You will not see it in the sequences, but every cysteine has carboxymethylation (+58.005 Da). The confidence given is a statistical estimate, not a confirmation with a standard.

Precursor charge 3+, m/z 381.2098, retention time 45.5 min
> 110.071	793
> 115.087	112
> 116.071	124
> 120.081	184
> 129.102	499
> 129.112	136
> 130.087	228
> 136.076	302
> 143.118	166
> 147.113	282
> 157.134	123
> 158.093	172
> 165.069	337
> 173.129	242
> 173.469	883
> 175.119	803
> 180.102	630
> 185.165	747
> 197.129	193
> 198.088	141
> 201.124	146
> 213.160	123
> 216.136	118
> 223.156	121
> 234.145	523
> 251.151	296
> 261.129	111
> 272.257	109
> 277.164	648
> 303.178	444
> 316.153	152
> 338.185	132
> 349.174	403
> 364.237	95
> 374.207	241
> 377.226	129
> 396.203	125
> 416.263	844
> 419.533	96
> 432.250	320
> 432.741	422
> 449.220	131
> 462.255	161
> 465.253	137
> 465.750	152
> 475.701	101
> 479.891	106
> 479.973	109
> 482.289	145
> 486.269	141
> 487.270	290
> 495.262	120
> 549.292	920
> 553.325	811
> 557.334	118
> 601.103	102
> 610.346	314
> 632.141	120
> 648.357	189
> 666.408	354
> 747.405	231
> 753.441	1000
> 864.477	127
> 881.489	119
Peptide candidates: {"IM[+15.9949]QSLHLQR": "almost certain"}
Molecular formula: C48H84N16O14S
Error: +0.2 ppm
Protein's organism: Homo sapiens
Measured neutral mass: 1140.608 Da
Order not shown by the fragments: I1-M2
Ions assigned:
m/z 110.071: imm(H)
m/z 158.093: y1-NH3
m/z 175.119: y1
m/z 197.129: b2-CH4SO
m/z 261.129: b2
m/z 277.164: y4++
m/z 303.178: y2
m/z 338.185: int. SLH
m/z 364.237: int. LHL
m/z 377.226: y6++
m/z 416.263: y3
m/z 432.250: y7-H2O++
m/z 432.741: y7-NH3++
m/z 553.325: y4
m/z 666.408: y5
m/z 753.441: y6
m/z 864.477: y7-NH3
m/z 881.489: y7

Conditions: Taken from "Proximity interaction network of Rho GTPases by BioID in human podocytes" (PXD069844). The sample was obtained from Homo sapiens. Experimental condition: material: immortalized podocytes, streptavidin pulldown; treatment: BioID bait Rac1; genotype: nucleotide-free mutant. Protease: trypsin. Data were collected on Orbitrap Fusion.